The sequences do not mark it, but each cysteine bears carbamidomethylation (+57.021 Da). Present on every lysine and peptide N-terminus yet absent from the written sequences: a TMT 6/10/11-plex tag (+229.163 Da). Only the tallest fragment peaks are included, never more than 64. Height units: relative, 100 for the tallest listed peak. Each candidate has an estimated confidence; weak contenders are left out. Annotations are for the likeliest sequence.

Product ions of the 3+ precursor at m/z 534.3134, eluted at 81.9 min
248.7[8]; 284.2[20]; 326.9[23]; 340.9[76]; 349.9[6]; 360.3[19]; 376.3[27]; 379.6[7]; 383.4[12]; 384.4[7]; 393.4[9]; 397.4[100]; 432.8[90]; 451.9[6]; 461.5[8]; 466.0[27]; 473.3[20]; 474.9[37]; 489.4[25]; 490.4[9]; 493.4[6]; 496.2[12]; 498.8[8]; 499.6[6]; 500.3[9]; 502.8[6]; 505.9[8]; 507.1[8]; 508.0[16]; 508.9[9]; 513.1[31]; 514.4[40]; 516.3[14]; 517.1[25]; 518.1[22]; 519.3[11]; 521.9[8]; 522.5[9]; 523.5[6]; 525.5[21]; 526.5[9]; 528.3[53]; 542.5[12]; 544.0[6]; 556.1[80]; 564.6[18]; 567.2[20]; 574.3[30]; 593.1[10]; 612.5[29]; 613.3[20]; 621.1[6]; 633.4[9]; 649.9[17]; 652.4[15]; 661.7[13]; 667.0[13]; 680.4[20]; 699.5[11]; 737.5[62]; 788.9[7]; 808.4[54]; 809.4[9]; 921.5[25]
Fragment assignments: y_6 = 808.4, y_7 = 921.5, y_7²⁺ = 461.5, b_4 = 680.4, b_4²⁺ = 340.9, b_5²⁺ = 397.4, y_4²⁺ or b_3²⁺ = 284.2, y_4 or b_3 = 567.2, prec-H2O³⁺ = 528.3, y_6+i = 809.4
Top hit: S(ph)AVLIIQRHVR (0.50)
Precursor neutral mass: 1599.918 Da

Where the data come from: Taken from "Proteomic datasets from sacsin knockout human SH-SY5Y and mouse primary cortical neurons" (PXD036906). Derived from Mus musculus. For digestion, trypsin was used. These are CID spectra. The fragment scans are low resolution (about ±0.5 m/z).